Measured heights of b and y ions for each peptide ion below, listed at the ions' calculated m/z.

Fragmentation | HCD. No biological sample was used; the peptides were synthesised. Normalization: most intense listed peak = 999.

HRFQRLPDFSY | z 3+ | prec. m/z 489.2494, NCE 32
• m/z=147.587, I=2 b2^2
• m/z=182.081, I=253 y1
• m/z=269.113, I=82 y2
• m/z=294.167, I=13 b2
• m/z=363.201, I=37 b5^2
• m/z=416.182, I=1 y3
• m/z=419.743, I=18 b6^2
• m/z=441.236, I=2 b3
• m/z=468.270, I=7 b7^2
• m/z=525.783, I=999 b8^2
• m/z=569.294, I=7 b4
• m/z=599.317, I=208 b9^2
• m/z=642.833, I=180 b10^2
• m/z=725.395, I=4 b5

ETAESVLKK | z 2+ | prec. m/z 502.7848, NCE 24
• m/z=147.113, I=284 y1
• m/z=231.098, I=296 b2
• m/z=275.208, I=168 y2
• m/z=287.700, I=18 y5^2
• m/z=302.135, I=62 b3
• m/z=352.221, I=33 y6^2
• m/z=387.740, I=347 y7^2
• m/z=388.292, I=162 y3
• m/z=431.177, I=75 b4
• m/z=438.263, I=451 y8^2
• m/z=487.360, I=117 y4
• m/z=574.392, I=559 y5
• m/z=617.278, I=57 b6
• m/z=703.435, I=367 y6
• m/z=730.362, I=82 b7
• m/z=774.472, I=999 y7
• m/z=858.457, I=98 b8
• m/z=875.520, I=51 y8

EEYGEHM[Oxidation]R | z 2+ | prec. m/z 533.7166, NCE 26
• m/z=175.119, I=140 y1
• m/z=259.092, I=376 b2
• m/z=322.154, I=118 y2
• m/z=323.142, I=181 y5^2
• m/z=404.674, I=999 y6^2
• m/z=422.156, I=34 b3
• m/z=459.213, I=267 y3
• m/z=469.195, I=185 y7^2
• m/z=588.256, I=66 y4
• m/z=645.277, I=457 y5
• m/z=745.279, I=37 b6
• m/z=808.341, I=605 y6

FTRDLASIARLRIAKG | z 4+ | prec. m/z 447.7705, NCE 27
• m/z=204.134, I=20 y2
• m/z=249.123, I=14 b2
• m/z=260.629, I=124 b4^2
• m/z=317.171, I=38 b5^2
• m/z=352.690, I=30 b6^2
• m/z=362.237, I=74 y10^3
• m/z=385.916, I=70 y11^3
• m/z=388.255, I=17 y4
• m/z=396.206, I=11 b7^2
• m/z=405.224, I=10 b3
• m/z=423.610, I=112 y12^3
• m/z=442.793, I=76 y8^2
• m/z=461.953, I=11 y13^3
• m/z=467.609, I=24 b12^3
• m/z=499.335, I=111 y9^2
• m/z=513.986, I=143 y14^3
• m/z=520.251, I=189 b4
• m/z=528.983, I=59 b14^3
• m/z=542.851, I=750 y10^2
• m/z=547.669, I=999 y15^3
• m/z=566.317, I=11 b10^2
• m/z=571.681, I=157 b15^3
• m/z=578.370, I=360 y11^2
• m/z=622.859, I=18 b11^2
• m/z=633.336, I=140 b5
• m/z=634.912, I=31 y12^2
• m/z=692.425, I=20 y13^2
• m/z=704.373, I=50 b6
• m/z=791.405, I=30 b7

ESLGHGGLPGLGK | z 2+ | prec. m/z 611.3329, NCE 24
• m/z=147.113, I=194 y1
• m/z=204.134, I=603 y2
• m/z=217.082, I=76 b2
• m/z=317.218, I=43 y3
• m/z=374.240, I=40 y4
• m/z=387.187, I=32 b4
• m/z=418.243, I=518 y9^2
• m/z=446.754, I=509 y10^2
• m/z=471.293, I=923 y5
• m/z=503.296, I=513 y11^2
• m/z=524.246, I=538 b5
• m/z=538.280, I=46 b12^2
• m/z=546.812, I=414 y12^2
• m/z=581.268, I=167 b6
• m/z=584.377, I=36 y6
• m/z=638.289, I=44 b7
• m/z=641.398, I=219 y7
• m/z=698.420, I=999 y8
• m/z=751.373, I=759 b8
• m/z=835.478, I=242 y9
• m/z=892.500, I=351 y10
• m/z=905.448, I=96 b10
• m/z=1018.532, I=352 b11
• m/z=1075.553, I=176 b12

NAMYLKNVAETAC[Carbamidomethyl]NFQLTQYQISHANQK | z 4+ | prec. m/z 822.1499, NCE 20
• m/z=147.113, I=56 y1
• m/z=186.087, I=175 b2
• m/z=317.128, I=137 b3
• m/z=467.744, I=70 b8^2
• m/z=480.191, I=84 b4
• m/z=503.263, I=54 b9^2
• m/z=567.784, I=111 b10^2
• m/z=593.275, I=72 b5
• m/z=618.308, I=173 b11^2
• m/z=653.827, I=48 b12^2
• m/z=659.331, I=96 y11^2
• m/z=660.651, I=187 y16^3
• m/z=684.330, I=118 y17^3
• m/z=684.342, I=118 y6
• m/z=715.873, I=100 y12^2
• m/z=718.013, I=116 y18^3
• m/z=721.370, I=53 b6
• m/z=779.902, I=170 y13^2
• m/z=835.413, I=51 b7
• m/z=853.436, I=160 y14^2
• m/z=864.398, I=57 b15^2
• m/z=898.442, I=46 y23^3
• m/z=910.458, I=344 y15^2
• m/z=928.427, I=76 b16^2
• m/z=934.482, I=130 b8
• m/z=936.136, I=85 y24^3
• m/z=990.473, I=999 y16^2
• m/z=990.491, I=999 y25^3
• m/z=1005.519, I=133 b9
• m/z=1025.992, I=289 y17^2
• m/z=1034.171, I=148 y26^3
• m/z=1035.493, I=141 b18^2
• m/z=1076.516, I=217 y18^2
• m/z=1134.561, I=133 b10
• m/z=1141.037, I=205 y19^2
• m/z=1176.556, I=131 y20^2
• m/z=1306.646, I=53 b12

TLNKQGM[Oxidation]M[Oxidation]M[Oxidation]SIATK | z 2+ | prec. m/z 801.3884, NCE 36
• m/z=147.113, I=649 y1
• m/z=215.139, I=768 b2
• m/z=248.160, I=999 y2
• m/z=319.198, I=893 y3
• m/z=329.182, I=155 b3
• m/z=432.282, I=166 y4
• m/z=457.277, I=117 b4
• m/z=519.314, I=189 y5
• m/z=585.336, I=493 b5
• m/z=666.349, I=162 y6

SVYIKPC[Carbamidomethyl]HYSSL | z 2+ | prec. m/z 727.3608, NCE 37
• m/z=110.071, I=717 H immonium
• m/z=132.102, I=75 y1
• m/z=187.108, I=855 b2
• m/z=219.134, I=213 y2
• m/z=350.171, I=999 b3
• m/z=463.255, I=62 b4
• m/z=496.237, I=72 y8^2
• m/z=606.288, I=365 y5
• m/z=766.319, I=125 y6
• m/z=848.433, I=90 b7
• m/z=863.372, I=537 y7
• m/z=985.492, I=153 b8
• m/z=991.467, I=340 y8
• m/z=1104.551, I=128 y9
• m/z=1267.614, I=114 y10

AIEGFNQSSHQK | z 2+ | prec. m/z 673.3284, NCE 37
• m/z=147.113, I=114 y1
• m/z=185.128, I=999 b2
• m/z=275.171, I=236 y2
• m/z=314.171, I=85 b3
• m/z=357.680, I=10 y6^2
• m/z=371.193, I=59 b4
• m/z=412.230, I=499 y3
• m/z=414.702, I=71 y7^2
• m/z=488.236, I=43 y8^2
• m/z=499.262, I=360 y4
• m/z=516.747, I=78 y9^2
• m/z=581.268, I=66 y10^2
• m/z=586.294, I=547 y5
• m/z=714.353, I=212 y6
• m/z=760.362, I=14 b7
• m/z=828.396, I=532 y7
• m/z=975.464, I=191 y8
• m/z=1032.486, I=529 y9
• m/z=1161.528, I=421 y10

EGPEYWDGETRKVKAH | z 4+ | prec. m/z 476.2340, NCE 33
• m/z=156.077, I=874 y1
• m/z=187.071, I=30 b2
• m/z=227.642, I=8 y4^2
• m/z=280.512, I=30 y7^3
• m/z=284.124, I=65 b3
• m/z=323.526, I=8 y8^3
• m/z=342.533, I=159 y9^3
• m/z=355.209, I=73 y3
• m/z=369.740, I=15 y6^2
• m/z=380.876, I=71 y10^3
• m/z=413.167, I=43 b4
• m/z=420.264, I=254 y7^2
• m/z=442.902, I=45 y11^3
• m/z=454.277, I=22 y4
• m/z=484.785, I=83 y8^2
• m/z=497.256, I=49 y12^3
• m/z=513.296, I=820 y9^2
• m/z=570.810, I=999 y10^2
• m/z=572.622, I=23 y14^3
• m/z=576.230, I=52 b5
• m/z=582.372, I=19 y5
• m/z=663.849, I=283 y11^2
• m/z=745.381, I=50 y12^2
• m/z=762.309, I=6 b6
• m/z=809.902, I=25 y13^2
• m/z=839.521, I=7 y7
• m/z=1025.585, I=8 y9
• m/z=1140.612, I=7 y10

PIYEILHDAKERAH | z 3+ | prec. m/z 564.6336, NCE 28
• m/z=156.077, I=38 y1
• m/z=211.144, I=194 b2
• m/z=227.114, I=8 y2
• m/z=320.680, I=3 y5^2
• m/z=356.198, I=69 y6^2
• m/z=374.207, I=25 b3
• m/z=383.215, I=14 y3
• m/z=413.712, I=33 y7^2
• m/z=433.742, I=13 b7^2
• m/z=482.241, I=82 y8^2
• m/z=491.256, I=40 b8^2
• m/z=503.250, I=32 b4
• m/z=512.258, I=29 y4
• m/z=526.774, I=10 b9^2
• m/z=538.783, I=65 y9^2
• m/z=590.822, I=4 b10^2
• m/z=595.325, I=83 y10^2
• m/z=616.334, I=23 b5
• m/z=640.353, I=25 y5
• m/z=655.343, I=2 b11^2
• m/z=659.847, I=119 y11^2
• m/z=711.390, I=52 y6
• m/z=741.378, I=999 y12^2
• m/z=768.912, I=8 b13^2
• m/z=797.920, I=203 y13^2
• m/z=826.417, I=53 y7
• m/z=866.477, I=5 b7
• m/z=963.476, I=39 y8
• m/z=981.504, I=13 b8
• m/z=1052.541, I=3 b9
• m/z=1076.560, I=10 y9

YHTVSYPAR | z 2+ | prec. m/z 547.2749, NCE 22
• m/z=175.119, I=21 y1
• m/z=301.130, I=875 b2
• m/z=343.209, I=48 y3
• m/z=402.177, I=171 b3
• m/z=465.743, I=320 y8^2
• m/z=501.246, I=56 b4
• m/z=506.272, I=62 y4
• m/z=588.278, I=36 b5
• m/z=593.304, I=227 y5
• m/z=692.373, I=241 y6
• m/z=751.341, I=31 b6
• m/z=793.420, I=999 y7

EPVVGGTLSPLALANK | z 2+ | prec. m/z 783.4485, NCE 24
• m/z=147.113, I=26 y1
• m/z=227.103, I=33 b2
• m/z=261.156, I=110 y2
• m/z=326.171, I=120 b3
• m/z=332.193, I=234 y3
• m/z=425.239, I=161 b4
• m/z=445.277, I=161 y4
• m/z=482.261, I=60 b5
• m/z=514.311, I=3 y10^2
• m/z=516.314, I=94 y5
• m/z=539.282, I=25 b6
• m/z=542.822, I=7 y11^2
• m/z=571.332, I=9 y12^2
• m/z=620.867, I=144 y13^2
• m/z=629.398, I=9 y6
• m/z=640.330, I=33 b7
• m/z=670.401, I=38 y14^2
• m/z=718.927, I=79 y15^2
• m/z=726.451, I=396 y7
• m/z=753.414, I=44 b8
• m/z=813.483, I=462 y8
• m/z=840.446, I=36 b9
• m/z=926.567, I=260 y9
• m/z=1027.615, I=162 y10
• m/z=1050.583, I=10 b11
• m/z=1084.636, I=313 y11
• m/z=1121.620, I=24 b12
• m/z=1141.658, I=999 y12
• m/z=1234.704, I=22 b13
• m/z=1240.726, I=282 y13
• m/z=1305.741, I=12 b14
• m/z=1339.794, I=51 y14